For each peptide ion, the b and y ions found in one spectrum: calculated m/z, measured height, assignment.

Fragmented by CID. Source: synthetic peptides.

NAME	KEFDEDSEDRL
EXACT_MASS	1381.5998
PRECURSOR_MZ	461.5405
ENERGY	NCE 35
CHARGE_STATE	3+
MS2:
- mz:258.14 ab:50 b2+
- mz:260.62 ab:10 b4++
- mz:266.64 ab:40 y4++
- mz:288.20 ab:50 y2+
- mz:310.16 ab:290 y5++
- mz:325.15 ab:60 b5++
- mz:367.67 ab:130 y6++
- mz:382.66 ab:250 b6++
- mz:403.23 ab:1000 y3+
- mz:405.21 ab:130 b3+
- mz:426.17 ab:320 b7++
- mz:432.19 ab:30 y7++
- mz:489.70 ab:10 y8++
- mz:490.70 ab:220 b8++
- mz:520.24 ab:150 b4+
- mz:532.27 ab:320 y4+
- mz:548.21 ab:20 b9++
- mz:563.24 ab:10 y9++
- mz:619.30 ab:250 y5+
- mz:626.26 ab:120 b10++
- mz:649.28 ab:150 b5+
- mz:734.33 ab:30 y6+
- mz:764.31 ab:160 b6+
- mz:851.34 ab:30 b7+
- mz:1125.47 ab:10 y9+

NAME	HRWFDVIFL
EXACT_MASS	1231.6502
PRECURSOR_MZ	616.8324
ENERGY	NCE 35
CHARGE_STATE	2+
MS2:
- mz:279.17 ab:220 y2+
- mz:294.17 ab:30 b2+
- mz:371.67 ab:40 b5++
- mz:392.25 ab:20 y3+
- mz:421.21 ab:110 b6++
- mz:477.75 ab:280 b7++
- mz:551.29 ab:1000 b8++
- mz:606.35 ab:10 y5+
- mz:627.32 ab:20 b4+
- mz:742.34 ab:40 b5+
- mz:841.41 ab:110 b6+
- mz:939.50 ab:10 y7+
- mz:954.49 ab:390 b7+
- mz:1101.56 ab:20 b8+

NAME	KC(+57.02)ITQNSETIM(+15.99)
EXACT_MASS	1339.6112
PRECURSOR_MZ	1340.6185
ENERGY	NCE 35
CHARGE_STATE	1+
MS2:
- mz:631.32 ab:133 b5+
- mz:745.37 ab:133 b6+
- mz:832.40 ab:133 b7+
- mz:961.44 ab:333 b8+
- mz:1062.49 ab:267 b9+
- mz:1175.57 ab:1000 b10+

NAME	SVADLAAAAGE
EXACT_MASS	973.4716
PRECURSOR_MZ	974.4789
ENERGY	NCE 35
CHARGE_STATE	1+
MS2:
- mz:418.19 ab:20 y5+
- mz:486.26 ab:10 b5+
- mz:489.23 ab:30 y6+
- mz:557.29 ab:70 b6+
- mz:602.31 ab:20 y7+
- mz:628.33 ab:140 b7+
- mz:699.37 ab:470 b8+
- mz:717.34 ab:30 y8+
- mz:770.40 ab:1000 b9+
- mz:788.38 ab:60 y9+
- mz:827.43 ab:390 b10+

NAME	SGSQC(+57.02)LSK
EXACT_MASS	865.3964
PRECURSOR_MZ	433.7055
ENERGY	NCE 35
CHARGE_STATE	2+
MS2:
- mz:145.06 ab:194 b2+
- mz:147.11 ab:181 y1+
- mz:232.09 ab:208 b3+
- mz:234.14 ab:681 y2+
- mz:254.13 ab:14 y4++
- mz:318.16 ab:56 y5++
- mz:347.23 ab:194 y3+
- mz:360.15 ab:97 b4+
- mz:361.68 ab:1000 y6++
- mz:390.19 ab:583 y7++
- mz:507.26 ab:583 y4+
- mz:520.18 ab:56 b5+
- mz:633.27 ab:292 b6+
- mz:635.32 ab:431 y5+
- mz:720.30 ab:194 b7+
- mz:722.35 ab:625 y6+
- mz:779.37 ab:97 y7+